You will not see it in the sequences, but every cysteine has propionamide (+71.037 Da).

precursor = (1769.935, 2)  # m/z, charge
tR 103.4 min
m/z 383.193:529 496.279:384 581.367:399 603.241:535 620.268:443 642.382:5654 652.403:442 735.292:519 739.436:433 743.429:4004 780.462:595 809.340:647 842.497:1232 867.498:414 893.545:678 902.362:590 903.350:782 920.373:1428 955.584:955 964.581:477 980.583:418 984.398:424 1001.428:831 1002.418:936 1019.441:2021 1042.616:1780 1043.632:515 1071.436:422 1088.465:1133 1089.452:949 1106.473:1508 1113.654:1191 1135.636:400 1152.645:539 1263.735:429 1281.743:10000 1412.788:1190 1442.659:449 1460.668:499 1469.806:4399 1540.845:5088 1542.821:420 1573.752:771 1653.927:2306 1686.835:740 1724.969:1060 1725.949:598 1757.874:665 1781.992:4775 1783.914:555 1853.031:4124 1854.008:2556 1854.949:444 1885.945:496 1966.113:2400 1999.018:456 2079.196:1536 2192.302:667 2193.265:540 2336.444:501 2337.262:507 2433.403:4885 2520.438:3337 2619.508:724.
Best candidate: ASFANEDGQVSPGSLLLAGAIAGMPAASLVTPADVIK
Probability correct: 99%
Modified residues: none
Share of listed intensity explained: 86%
Protein: Electrogenic aspartate/glutamate antiporter SLC25A13, mitochondrial (SLC25A13, Q9UJS0)
Organism: Homo sapiens
Observed mass: 3537.855 Da
Order not shown by the fragments: A1-E6, G8-Q9, P12-S14, P25-A26, P32-K37
Peak annotations:
y6	642.382
y7	743.429
y8	842.497
y9	955.584
y10	1042.616
y11	1113.654
y13	1281.743
y14	1412.788
y15	1469.806
y16	1540.845
y17	1653.927
y18	1724.969
y19	1781.992
y20	1853.031
y21	1966.113
y22	2079.196
y23	2192.302
y26	2433.403
y27	2520.438
y28	2619.508
b6	620.268
b7	735.292
b9	920.373
b10	1019.441
b11	1106.473
b15	1460.668
b16	1573.752
b17	1686.835
b18	1757.874
b20	1885.945
b21	1999.018
y13-H2O	1263.735
b6-NH3	603.241
b9-H2O	902.362
b9-NH3	903.350
b10-H2O	1001.428
b10-NH3	1002.418
b11-H2O	1088.465
b11-NH3	1089.452
b15-H2O	1442.659
int. PADV	383.193
int. PADVI	496.279
int. PGSLLL	581.367

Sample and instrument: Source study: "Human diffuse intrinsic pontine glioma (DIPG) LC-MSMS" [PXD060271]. Taxonomy: Homo sapiens. Cleavage enzyme: trypsin. The spectra come from Q Exactive HF, and fragmentation was by HCD.